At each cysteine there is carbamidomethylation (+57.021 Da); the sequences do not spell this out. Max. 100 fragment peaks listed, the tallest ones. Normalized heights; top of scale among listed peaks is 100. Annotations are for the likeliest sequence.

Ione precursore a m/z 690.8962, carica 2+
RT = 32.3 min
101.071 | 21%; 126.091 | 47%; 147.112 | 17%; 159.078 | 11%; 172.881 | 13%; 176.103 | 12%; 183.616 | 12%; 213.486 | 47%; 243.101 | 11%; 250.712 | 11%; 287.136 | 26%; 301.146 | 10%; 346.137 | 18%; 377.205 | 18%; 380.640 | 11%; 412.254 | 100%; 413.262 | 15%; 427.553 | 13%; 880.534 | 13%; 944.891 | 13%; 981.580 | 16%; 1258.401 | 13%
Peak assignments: 101.071 imm Q, 126.091 imm K(ac)-NH3, 147.112 y1, 159.078 b2, 287.136 b3, 412.254 y4, 880.534 y9, 981.580 y10
Putative peptide: TGQITAAGK[Acetyl]VPPAK [fairly confident, 90%]
Formula: C61H105N17O19 | Mass error: +0.4 ppm | Intensity explained: 54% | Bond coverage: 6 of 13 | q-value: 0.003 | From protein: NAD(P) transhydrogenase, mitochondrial (NNT, Q13423) | Protein positions: 216-229 | Protein's organism: Homo sapiens | Precursor neutral mass: 1379.778 Da | Cleavage: one end was not made by the enzyme | Residues the ladder does not order: T1-G2, A6-V10, P11-A13

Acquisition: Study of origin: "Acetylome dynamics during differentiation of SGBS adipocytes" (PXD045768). The biological material was derived from Homo sapiens. Recorded for this sample: strain: SGBS; material: differentiating adipocytes (cells); treatment: adipogenic differentiation; extract: acetyl-lysine immunoaffinity enriched peptides. Proteolysis: trypsin. Which instrument? Q Exactive HF.